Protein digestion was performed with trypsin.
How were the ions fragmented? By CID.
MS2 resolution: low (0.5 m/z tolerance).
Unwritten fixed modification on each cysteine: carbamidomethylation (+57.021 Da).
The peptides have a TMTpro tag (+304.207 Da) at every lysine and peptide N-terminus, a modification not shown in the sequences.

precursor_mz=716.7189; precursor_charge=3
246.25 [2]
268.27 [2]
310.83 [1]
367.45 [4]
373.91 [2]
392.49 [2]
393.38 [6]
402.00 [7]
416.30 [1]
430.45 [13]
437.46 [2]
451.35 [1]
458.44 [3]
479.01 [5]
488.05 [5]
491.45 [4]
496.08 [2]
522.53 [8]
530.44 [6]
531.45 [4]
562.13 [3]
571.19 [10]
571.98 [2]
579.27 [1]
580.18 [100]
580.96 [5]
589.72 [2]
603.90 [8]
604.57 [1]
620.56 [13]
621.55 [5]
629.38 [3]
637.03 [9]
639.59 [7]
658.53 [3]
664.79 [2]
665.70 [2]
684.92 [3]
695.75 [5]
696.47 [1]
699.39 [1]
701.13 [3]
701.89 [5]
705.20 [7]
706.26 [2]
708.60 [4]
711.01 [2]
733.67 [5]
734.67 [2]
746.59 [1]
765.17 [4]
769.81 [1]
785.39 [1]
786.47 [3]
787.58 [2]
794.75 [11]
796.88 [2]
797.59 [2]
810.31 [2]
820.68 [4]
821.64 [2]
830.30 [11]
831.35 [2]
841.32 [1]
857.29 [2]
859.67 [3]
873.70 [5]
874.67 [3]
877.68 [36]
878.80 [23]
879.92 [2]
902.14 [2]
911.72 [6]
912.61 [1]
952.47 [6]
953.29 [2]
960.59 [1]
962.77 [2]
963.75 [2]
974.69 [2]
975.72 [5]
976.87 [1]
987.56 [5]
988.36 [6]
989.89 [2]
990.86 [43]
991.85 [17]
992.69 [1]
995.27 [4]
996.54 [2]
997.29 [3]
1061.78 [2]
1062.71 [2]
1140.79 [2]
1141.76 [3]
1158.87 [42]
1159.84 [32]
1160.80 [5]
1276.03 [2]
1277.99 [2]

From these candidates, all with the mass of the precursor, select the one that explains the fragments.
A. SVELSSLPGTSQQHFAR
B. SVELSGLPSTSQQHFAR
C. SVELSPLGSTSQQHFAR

B, SVELSGLPSTSQQHFAR.

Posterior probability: 99%
Peaks accounted for: {"y2": 246.25, "y3": 393.38, "b6-H2O++": 430.45, "y8++": 488.05, "b2": 491.45, "y4": 530.44, "y10-H2O++": 571.19, "y10++": 580.18, "b3": 620.56, "b3 iso1": 621.55, "y5": 658.53, "y13++": 708.60, "b4": 733.67, "b4 iso1": 734.67, "y14++": 765.17, "b5": 820.68, "b5 iso1": 821.64, "b6-H2O": 859.67, "y7": 873.70, "y7 iso1": 874.67, "b6": 877.68, "a7": 962.77, "y8": 974.69, "b7": 990.86, "b7 iso1": 991.85, "y9": 1061.78, "y10-NH3": 1141.76, "y10": 1158.87, "y10 iso1": 1159.84, "b10": 1276.03}